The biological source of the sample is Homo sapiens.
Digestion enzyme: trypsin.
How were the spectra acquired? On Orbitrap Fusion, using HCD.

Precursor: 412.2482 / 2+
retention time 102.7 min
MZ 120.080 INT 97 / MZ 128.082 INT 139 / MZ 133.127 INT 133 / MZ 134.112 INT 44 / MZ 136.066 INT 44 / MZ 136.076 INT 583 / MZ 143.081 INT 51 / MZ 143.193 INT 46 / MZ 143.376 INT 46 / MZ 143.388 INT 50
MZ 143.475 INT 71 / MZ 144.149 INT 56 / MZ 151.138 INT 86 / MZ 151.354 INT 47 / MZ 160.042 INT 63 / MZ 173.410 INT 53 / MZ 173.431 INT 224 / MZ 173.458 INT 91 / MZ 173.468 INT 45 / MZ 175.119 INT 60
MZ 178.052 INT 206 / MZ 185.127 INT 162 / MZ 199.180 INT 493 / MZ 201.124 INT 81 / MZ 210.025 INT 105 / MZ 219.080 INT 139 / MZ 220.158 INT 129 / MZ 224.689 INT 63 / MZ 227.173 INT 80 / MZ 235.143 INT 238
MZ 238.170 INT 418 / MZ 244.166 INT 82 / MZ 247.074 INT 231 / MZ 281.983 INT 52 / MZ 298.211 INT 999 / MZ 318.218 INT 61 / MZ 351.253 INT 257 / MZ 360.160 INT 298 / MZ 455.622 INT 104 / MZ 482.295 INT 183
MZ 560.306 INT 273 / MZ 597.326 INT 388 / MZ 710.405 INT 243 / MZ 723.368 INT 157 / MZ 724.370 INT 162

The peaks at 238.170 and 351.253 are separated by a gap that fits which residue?
Observed 113.083, residue mass 113.084, matched to leucine or isoleucine (L/I).

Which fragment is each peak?
199.180	a2
238.170	y2
597.326	y5
360.160	internal-LDM
351.253	y3
710.405	y6
482.295	y4
133.127	y1-H2O
220.158	y2-H2O
151.138	y1
227.173	b2
134.112	y1-NH3

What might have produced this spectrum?
LLDMLSK[Label:2H(4)]
How sure: 0.99

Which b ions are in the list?
b2.

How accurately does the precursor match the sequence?
Calculated m/z: 412.2484; error: -0.5 ppm.

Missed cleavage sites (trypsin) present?
Missed cleavages: none.

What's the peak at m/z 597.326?
Ion y5 is the peak at m/z 597.326: the last 5 residues (DMLSK), charge 1+.